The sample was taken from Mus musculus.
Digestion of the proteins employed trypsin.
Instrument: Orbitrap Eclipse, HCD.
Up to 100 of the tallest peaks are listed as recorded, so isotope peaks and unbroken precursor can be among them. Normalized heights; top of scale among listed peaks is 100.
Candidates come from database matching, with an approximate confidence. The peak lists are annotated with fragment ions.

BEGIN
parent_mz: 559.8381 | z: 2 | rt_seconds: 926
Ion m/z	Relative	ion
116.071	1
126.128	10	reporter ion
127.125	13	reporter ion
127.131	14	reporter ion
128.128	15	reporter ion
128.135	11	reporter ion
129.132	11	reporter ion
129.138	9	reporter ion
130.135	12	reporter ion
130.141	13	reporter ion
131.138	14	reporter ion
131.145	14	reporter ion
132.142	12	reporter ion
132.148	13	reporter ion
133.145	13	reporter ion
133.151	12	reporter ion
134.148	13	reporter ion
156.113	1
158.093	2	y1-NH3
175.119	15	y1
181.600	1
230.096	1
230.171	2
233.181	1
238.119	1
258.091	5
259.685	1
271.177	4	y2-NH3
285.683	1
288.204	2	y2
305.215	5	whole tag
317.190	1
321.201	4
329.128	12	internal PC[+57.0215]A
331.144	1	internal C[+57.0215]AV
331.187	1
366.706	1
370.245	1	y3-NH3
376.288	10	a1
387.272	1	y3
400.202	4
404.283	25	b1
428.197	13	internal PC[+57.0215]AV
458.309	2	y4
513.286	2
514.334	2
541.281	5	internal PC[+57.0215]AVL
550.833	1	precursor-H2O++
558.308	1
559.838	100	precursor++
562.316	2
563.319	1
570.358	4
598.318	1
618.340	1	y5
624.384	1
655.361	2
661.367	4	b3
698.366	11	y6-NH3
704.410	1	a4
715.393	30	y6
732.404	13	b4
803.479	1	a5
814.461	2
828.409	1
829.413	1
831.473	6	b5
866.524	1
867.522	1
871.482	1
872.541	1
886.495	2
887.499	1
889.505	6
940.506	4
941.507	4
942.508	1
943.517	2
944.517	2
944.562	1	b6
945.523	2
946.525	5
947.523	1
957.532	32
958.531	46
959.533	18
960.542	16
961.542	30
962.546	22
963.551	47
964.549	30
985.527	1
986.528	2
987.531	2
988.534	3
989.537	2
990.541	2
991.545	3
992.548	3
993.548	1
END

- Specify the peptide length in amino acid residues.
  7 amino acid residues.

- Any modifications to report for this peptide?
  Yes, it is modified: a TMTpro tag on the N-terminus and carbamidomethylation on C3.

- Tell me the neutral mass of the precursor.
  M = (m/z − 1.00728) × 2 = 1117.662 Da.

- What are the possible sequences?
  [+304.2071]-VPC[+57.0215]AVLR (prob. 99%)